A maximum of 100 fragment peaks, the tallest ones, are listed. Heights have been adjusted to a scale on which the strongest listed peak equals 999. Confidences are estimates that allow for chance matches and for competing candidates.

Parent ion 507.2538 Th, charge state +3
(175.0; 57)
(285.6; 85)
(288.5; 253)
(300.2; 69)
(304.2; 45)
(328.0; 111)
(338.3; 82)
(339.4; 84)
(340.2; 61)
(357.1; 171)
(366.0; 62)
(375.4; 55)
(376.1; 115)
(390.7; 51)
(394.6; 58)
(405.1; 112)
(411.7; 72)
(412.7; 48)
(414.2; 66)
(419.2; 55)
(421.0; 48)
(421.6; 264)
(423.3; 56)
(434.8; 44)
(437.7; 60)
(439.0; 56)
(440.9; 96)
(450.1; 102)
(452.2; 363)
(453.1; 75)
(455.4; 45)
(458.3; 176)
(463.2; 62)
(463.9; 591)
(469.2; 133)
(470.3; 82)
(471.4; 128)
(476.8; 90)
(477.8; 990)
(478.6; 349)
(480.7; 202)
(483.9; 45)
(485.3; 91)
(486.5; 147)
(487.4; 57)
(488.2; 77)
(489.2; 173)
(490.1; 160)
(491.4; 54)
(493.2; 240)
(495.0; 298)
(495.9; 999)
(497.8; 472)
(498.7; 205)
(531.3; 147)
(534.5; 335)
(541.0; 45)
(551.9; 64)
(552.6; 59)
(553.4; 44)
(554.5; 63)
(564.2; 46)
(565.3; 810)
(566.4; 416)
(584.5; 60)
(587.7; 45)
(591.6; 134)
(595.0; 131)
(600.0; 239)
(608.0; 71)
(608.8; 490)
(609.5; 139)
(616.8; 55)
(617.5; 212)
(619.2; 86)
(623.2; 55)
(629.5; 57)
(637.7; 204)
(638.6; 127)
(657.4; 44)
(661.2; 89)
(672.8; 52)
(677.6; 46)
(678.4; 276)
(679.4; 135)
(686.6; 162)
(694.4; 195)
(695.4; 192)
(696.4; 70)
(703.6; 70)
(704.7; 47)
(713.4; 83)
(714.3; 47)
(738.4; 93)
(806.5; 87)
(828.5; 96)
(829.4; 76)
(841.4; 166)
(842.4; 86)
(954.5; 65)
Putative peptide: HSSLAGC[Carbamidomethyl]QIINYR at M+1, highly likely; alternatively [Acetyl]-AGVKS[Phospho]IQIHGTMR, less likely
Formula: C64H103N21O20S
Intensity explained: 27%
Bonds covered: 7 of 12
Precursor neutral mass: 1518.740 Da (M+1 peak)
Peak assignments (top candidate):
mz,ion
175.0,y1
338.3,y2
452.2,y3
565.3,y4
678.4,y5
806.5,y6
483.9,y7 2+
713.4,b7
357.1,b7 2+
841.4,b8
954.5,b9
477.8,b9 2+
534.5,b10 2+
591.6,b11 2+
672.8,b12 2+
453.1,y3 M+1
679.4,y5 M+1
714.3,b7 M+1
842.4,b8 M+1

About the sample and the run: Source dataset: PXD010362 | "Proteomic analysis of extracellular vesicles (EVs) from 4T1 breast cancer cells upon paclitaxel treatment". Sample: Mus musculus. Sample details: strain: 4T1; material: extracellular vesicles; treatment: paclitaxel; time: 72 h; medium: EV-depleted medium with 5% FBS. Instrument: LTQ Orbitrap Elite. Fragments were measured at unit resolution, so match them within 0.5 m/z.